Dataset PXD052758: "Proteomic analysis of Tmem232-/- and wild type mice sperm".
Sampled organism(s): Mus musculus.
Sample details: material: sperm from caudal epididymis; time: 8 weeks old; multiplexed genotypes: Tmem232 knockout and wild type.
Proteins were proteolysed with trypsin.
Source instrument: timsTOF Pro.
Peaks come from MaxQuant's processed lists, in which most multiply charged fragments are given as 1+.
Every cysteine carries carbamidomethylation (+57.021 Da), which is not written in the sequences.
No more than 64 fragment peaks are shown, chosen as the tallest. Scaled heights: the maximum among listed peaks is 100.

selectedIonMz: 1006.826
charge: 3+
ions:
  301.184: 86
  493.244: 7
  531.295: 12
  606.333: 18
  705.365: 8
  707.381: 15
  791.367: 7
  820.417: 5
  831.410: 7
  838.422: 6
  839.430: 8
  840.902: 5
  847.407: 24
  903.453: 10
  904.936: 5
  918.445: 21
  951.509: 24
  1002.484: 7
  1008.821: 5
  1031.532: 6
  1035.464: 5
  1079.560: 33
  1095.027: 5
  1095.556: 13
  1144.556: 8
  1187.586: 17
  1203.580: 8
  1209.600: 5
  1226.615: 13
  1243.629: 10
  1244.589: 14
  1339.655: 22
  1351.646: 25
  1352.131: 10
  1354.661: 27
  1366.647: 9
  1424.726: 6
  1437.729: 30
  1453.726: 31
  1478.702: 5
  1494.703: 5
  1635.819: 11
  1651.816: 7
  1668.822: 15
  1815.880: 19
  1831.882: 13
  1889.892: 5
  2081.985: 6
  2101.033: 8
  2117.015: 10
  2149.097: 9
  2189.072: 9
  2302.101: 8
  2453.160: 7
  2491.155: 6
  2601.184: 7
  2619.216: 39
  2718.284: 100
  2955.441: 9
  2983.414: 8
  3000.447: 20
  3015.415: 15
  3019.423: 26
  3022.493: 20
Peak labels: 301.184 y3 +PGK; 847.407 y7; 918.445 y8 +A; 1031.532 y9 +L; 1203.580 y11 +GD; 1366.647 y12 +Y; 1494.703 y13 +Q; 791.367 y14^2 +S; 840.902 y15^2 +V; 904.936 y16^2 +Q; 493.244 b5; 606.333 b6 +L; 707.381 b7 +T; 838.422 b8 +M; 951.509 b9 +L; 1079.560 b11 +GA; 1437.729 b14 +MQV; 1815.880 b17 +SQY; 2101.033 b20 +GDL; 2619.216 b24; 2718.284 b25 +V; 820.417 b8-H2O; 2601.184 b24-H2O
Peptide: GGHLQLTMLGAMQVSQYGDLANWM[Oxidation]VPGK
Reliability: possible
Competing matches: GGHLQLTMLGAMQVSQYGDLANW[Oxidation]MVPGK, possible
These differ only in where the modification sits.